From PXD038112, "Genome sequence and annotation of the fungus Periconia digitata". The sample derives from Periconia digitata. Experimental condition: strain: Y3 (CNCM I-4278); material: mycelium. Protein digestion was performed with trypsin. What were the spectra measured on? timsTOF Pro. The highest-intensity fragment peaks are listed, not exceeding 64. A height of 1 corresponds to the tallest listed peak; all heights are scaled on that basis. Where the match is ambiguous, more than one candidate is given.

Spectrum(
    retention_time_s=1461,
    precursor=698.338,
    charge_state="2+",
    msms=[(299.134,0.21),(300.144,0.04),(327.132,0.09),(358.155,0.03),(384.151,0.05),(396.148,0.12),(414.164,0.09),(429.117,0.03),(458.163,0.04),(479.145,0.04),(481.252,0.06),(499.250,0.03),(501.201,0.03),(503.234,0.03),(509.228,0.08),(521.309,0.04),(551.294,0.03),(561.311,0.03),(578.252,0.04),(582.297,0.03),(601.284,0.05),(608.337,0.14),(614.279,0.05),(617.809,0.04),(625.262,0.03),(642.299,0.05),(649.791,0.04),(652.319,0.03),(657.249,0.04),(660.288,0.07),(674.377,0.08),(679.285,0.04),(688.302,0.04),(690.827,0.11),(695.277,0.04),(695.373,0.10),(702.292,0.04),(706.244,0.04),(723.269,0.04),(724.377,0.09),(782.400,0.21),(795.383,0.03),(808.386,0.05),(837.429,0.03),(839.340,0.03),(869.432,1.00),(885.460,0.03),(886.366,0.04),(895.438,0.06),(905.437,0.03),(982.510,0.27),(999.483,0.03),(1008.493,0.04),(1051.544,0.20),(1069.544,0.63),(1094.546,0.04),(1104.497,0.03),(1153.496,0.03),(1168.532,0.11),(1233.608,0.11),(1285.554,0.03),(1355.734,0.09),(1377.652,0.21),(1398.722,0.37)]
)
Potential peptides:
  YYSISSSSFVQK | 0.99
Mods: none; Elemental formula: C64H94N14O21; Calculated monoisotopic mass: 1394.6718 Da; Matched intensity: 50%; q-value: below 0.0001; Protein match: NADPH--cytochrome P450 reductase (cprA, A0A9W4XST6); Protein's organism: Periconia digitata; Measured neutral mass: 1394.661 Da; Residues the ladder does not order: F9-K12
Assignments:
mz,ion
521.309,y4
608.337,y5
695.373,y6
782.400,y7
869.432,y8
982.510,y9
1069.544,y10
327.132,b2
414.164,b3
614.279,b5
1051.544,y10-H2O
299.134,a2
Likely also present: LDC(cam)NGYLLEDGK, 2+, precursor 698.82. Ions: b6 723.269, y7 837.429, y9 1008.493, y10 1168.532